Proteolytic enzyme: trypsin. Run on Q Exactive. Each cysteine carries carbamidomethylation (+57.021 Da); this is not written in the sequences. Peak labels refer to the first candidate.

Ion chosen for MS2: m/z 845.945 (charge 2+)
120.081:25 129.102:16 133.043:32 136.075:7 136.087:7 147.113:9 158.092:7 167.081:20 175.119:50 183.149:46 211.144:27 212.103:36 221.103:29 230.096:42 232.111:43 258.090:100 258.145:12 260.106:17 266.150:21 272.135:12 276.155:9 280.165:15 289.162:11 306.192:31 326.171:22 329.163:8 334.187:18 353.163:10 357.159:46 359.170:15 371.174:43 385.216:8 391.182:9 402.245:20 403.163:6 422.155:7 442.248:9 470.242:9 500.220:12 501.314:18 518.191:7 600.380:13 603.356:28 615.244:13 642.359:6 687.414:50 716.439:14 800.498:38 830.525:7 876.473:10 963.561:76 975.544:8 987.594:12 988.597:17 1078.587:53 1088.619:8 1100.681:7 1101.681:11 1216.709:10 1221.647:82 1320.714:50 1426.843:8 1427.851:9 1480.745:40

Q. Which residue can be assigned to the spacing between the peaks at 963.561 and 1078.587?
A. Difference 115.026, in line with aspartate (D) (residue mass 115.027).

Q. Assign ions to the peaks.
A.
175.119  y1
289.162  y2
402.245  y3
501.314  y4
600.380  y5
687.414  y6
800.498  y7
963.561  y8
1078.587  y9
1221.647  y10
1320.714  y11
1480.745  y12
211.144  b2
371.174  b3
470.242  b4
158.092  y1-17
272.135  y2-17
385.216  y3-17
353.163  b3-18
183.149  a2
442.248  a4
230.096  int PC-28
232.111  int CV-28
258.090  int PC
260.106  int CV
357.159  int PCV
403.163  int CVE[+14.0157]
422.155  int E[+14.0157]DY
500.220  int PCVE[+14.0157]
518.191  int CVE[+14.0157]D
615.244  int PCVE[+14.0157]D
133.043  C(cam) immonium
136.075  Y immonium

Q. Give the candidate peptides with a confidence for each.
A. LPCVE[+14.0157]DYLSVVLNR
Probability correct: 90%

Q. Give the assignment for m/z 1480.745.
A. The signal at m/z 1480.745 is annotated y12: the last 12 residues (CVEDYLSVVLNR), charge 1+.

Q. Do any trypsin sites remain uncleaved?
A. It has none.